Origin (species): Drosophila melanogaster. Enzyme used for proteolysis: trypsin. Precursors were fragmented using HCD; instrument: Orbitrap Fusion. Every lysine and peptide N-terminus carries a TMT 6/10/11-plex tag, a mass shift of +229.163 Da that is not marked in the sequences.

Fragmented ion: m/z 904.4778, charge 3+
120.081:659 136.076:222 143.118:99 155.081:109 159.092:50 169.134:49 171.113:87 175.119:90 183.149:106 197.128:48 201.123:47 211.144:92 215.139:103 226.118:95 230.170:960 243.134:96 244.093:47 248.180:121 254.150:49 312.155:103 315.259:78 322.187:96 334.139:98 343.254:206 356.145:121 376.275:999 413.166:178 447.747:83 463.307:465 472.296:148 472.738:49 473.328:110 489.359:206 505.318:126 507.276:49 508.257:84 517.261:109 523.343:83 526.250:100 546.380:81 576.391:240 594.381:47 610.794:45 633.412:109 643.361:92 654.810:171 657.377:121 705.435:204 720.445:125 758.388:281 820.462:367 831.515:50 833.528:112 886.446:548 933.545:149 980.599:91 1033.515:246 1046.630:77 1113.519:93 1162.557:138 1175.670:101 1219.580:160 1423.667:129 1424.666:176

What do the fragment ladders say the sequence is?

With m/z 904.4778 and charge 3+, the precursor has a neutral mass of 2710.412 Da.

y series from the C-terminal end, starting value H2O + H+ (19.018):
y1 376.275: +357.257 = K(+229.16)
y2 463.307: +87.032 = S
y3 576.391: +113.084 = L/I
y4 705.435: +129.044 = E
y5 820.462: +115.027 = D
y6 933.545: +113.083 = L/I
y7 1046.630: +113.085 = L/I
y8 1175.670: +129.040 = E
MH+ minus the last y ion: 1535.75 = an unread stretch

b series, reading in from the N-terminus, initial value a proton (1.007):
b1 343.254: +342.247 = L/I with the terminal +229.16
b2 472.296: +129.042 = E
b4 643.361: +171.065 = perhaps G + N (order unknown)
b5 758.388: +115.027 = D
b6 886.446: +128.058 = Q
b7 1033.515: +147.069 = F
b8 1162.557: +129.042 = E
b9 1219.580: +57.023 = G
b11 1423.667: +204.087 = perhaps F + G (order unknown)

Given the precursor mass, the b ion at 1423.667 and the y ion at 1175.670 break bonds that are 113.09 apart: L/I

That gives LE<gap 171.065>DQFEG<gap 204.087>LELLDELSK; these steps do not settle the rest. Mass does not tell L from I, so L stands for either.

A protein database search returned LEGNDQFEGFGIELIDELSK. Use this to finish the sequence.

Gap 171.065 -> GN (171.064)
Gap 204.087 -> FG (204.090)
Whole peptide: calculated 2710.411 Da, measured 2710.412.

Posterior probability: 99%
Peak assignments: {"120.081": "imm. F", "143.118": "internal GI-CO", "171.113": "internal GI", "201.123": "internal LS", "215.139": "internal IE-CO", "230.170": "intact tag", "243.134": "internal IE", "244.093": "internal DQ", "315.259": "a1", "334.139": "internal FEG", "343.254": "b1", "376.275": "y1", "463.307": "y2", "472.296": "b2", "576.391": "y3", "643.361": "b4", "705.435": "y4", "758.388": "b5", "820.462": "y5", "886.446": "b6", "933.545": "y6", "1033.515": "b7", "1046.630": "y7", "1162.557": "b8", "1175.670": "y8", "1219.580": "b9", "1423.667": "b11", "1424.666": "b11 M+1"}